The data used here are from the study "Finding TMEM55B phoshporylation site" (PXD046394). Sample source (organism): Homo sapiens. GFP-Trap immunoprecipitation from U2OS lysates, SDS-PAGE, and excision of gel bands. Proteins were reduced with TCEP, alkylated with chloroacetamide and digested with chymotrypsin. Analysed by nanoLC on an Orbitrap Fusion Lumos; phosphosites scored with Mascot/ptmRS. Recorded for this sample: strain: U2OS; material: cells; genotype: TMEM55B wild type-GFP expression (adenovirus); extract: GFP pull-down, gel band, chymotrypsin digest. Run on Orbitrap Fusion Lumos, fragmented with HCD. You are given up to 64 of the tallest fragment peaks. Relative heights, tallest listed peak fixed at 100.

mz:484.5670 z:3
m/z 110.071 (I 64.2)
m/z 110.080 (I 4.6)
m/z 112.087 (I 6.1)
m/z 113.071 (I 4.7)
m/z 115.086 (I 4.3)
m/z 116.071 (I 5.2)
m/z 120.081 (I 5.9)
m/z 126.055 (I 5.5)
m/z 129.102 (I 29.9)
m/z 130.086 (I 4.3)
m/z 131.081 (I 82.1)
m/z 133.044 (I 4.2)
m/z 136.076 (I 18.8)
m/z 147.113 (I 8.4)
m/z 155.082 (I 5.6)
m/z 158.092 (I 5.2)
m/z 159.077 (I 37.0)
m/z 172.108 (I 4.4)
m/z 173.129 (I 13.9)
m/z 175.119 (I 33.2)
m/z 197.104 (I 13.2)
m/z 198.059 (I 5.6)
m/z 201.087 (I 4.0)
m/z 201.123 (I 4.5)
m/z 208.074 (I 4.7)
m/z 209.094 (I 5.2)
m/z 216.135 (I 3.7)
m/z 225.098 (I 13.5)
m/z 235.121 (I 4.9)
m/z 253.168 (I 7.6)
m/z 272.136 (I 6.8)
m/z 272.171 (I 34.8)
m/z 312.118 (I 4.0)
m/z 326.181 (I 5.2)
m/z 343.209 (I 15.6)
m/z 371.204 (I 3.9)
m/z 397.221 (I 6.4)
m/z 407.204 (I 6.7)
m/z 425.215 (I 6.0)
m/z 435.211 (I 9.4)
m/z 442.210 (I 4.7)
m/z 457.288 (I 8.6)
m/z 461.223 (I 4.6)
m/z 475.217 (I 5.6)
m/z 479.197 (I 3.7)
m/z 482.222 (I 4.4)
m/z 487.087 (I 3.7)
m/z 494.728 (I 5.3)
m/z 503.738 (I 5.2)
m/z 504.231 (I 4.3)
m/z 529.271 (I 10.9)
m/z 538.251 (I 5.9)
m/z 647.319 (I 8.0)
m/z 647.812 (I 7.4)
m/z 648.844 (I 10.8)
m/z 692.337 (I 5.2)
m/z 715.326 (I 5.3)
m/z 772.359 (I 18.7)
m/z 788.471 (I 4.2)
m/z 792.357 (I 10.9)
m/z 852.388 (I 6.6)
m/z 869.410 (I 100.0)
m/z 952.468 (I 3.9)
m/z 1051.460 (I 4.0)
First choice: SASLSHPGGEGEPAR (99%)
Mods: none; Formula: C59H94N20O23; Mass error: -0.6 ppm; Intensity explained: 63%; From protein: Protein Shroom1 (SHROOM1, Q2M3G4); Protein positions: 186-200; Taxon: Homo sapiens; Residues whose order the peaks leave open: S1-A2, S3-S5, G8-E10, G11-E12, P13-A14
Identified fragments: 110.071 is immonium H, 112.087 is immonium R-NH3, 131.081 is a2, 155.082 is int PG, 158.092 is y1-NH3, 159.077 is b2, 172.108 is y3(2+), 173.129 is int SL-CO, 175.119 is y1, 197.104 is int SH-CO, 201.123 is int SL, 225.098 is int SH, 235.121 is int HP, 326.181 is y3-NH3, 343.209 is y3, 425.215 is int SLSH, 435.211 is y9(2+), 494.728 is y10-H2O(2+), 503.738 is y10(2+), 529.271 is y5, 538.251 is y11-H2O(2+), 647.319 is y13(2+), 772.359 is y8, 852.388 is y9-NH3, 869.410 is y9